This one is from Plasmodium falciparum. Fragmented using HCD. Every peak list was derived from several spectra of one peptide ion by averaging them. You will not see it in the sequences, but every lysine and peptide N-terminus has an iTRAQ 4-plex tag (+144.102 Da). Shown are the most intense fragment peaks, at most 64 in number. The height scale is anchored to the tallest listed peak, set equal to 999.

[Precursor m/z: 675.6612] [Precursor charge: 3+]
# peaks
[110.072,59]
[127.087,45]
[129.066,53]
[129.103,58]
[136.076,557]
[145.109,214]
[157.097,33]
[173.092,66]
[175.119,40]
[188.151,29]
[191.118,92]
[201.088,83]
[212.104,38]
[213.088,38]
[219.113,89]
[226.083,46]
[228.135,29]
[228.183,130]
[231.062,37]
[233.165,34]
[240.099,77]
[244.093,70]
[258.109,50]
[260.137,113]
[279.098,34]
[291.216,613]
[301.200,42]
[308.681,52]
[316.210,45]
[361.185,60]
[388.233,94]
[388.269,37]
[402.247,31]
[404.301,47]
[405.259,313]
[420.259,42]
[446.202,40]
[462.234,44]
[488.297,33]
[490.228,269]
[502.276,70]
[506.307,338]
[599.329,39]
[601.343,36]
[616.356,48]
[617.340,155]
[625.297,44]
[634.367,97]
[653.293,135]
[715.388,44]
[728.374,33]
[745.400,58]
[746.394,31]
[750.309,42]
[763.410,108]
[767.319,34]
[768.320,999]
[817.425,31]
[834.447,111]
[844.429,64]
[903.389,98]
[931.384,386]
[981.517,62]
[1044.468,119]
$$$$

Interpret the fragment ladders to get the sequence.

Taking the precursor at m/z 675.6612 with its charge of 3+, we get a neutral mass of 2023.962 Da.

y series, C-terminal end first, starting from the mass of water plus a proton (19.018):
y1 291.216: +272.198 = K(+144.10)
y2 405.259: +114.043 = N
y3 506.307: +101.048 = T
y4 634.367: +128.060 = Q
y5 763.410: +129.043 = E
y6 834.447: +71.037 = A
y7 981.517: +147.070 = F
Final y -> MH+: 1043.45 = an unassigned stretch

b ions in order from the N-terminus, measured from a proton (1.007):
b1 260.137: +259.130 = D with the terminal +144.10
b2 361.185: +101.048 = T
b3 490.228: +129.043 = E
b4 653.293: +163.065 = Y
b5 768.320: +115.027 = D
b6 931.384: +163.064 = Y
b7 1044.468: +113.084 = L/I

The match is the peptide DTEYDYLFAEQTNK. Its calculated mass is 2023.962 Da. These steps cannot tell L from I.

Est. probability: 0.99
Fragment assignments: y1 = 291.22; y2 = 405.26; y3 = 506.31; y4 = 634.37; y5 = 763.41; y6 = 834.45; y7 = 981.52; b1 = 260.14; b2 = 361.19; b3 = 490.23; b4 = 653.29; b5 = 768.32; b6 = 931.38; b7 = 1044.47; y2-NH3 = 388.23; y3-H2O = 488.30; y4-H2O = 616.36; y4-NH3 = 617.34; y4-H2O^2+ = 308.68; y5-H2O = 745.40; y6-NH3 = 817.43; b5-H2O = 750.31; a3 = 462.23; a4 = 625.30; a6 = 903.39; internal AE-CO = 173.09; internal FA-CO = 191.12; internal AE = 201.09; internal FA = 219.11; internal EQ-H2O = 240.10; internal EQ = 258.11; internal YD = 279.10; immonium Y = 136.08; whole tag = 145.11; y5-H2O M+1 = 746.39